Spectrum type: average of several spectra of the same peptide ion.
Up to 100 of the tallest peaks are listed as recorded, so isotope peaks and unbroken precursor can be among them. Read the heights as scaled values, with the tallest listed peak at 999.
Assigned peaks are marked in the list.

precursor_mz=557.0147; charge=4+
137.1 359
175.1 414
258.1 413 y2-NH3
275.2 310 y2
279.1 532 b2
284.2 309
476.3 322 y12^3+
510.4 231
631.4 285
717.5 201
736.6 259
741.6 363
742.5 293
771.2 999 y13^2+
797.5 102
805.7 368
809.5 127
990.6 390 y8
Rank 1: YDGDFSDVAHQHHLQSLQK
Chance of being right: 90%
Matched intensity: 47% | Bonds covered: 5 of 18 | Order not fixed by the main ion series: Y1-D2, G3-S6, V8-Q11, H12-L17, Q18-K19

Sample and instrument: organism=Zea mays. Precursors were fragmented using HCD. Fragment tolerance: 0.5 m/z.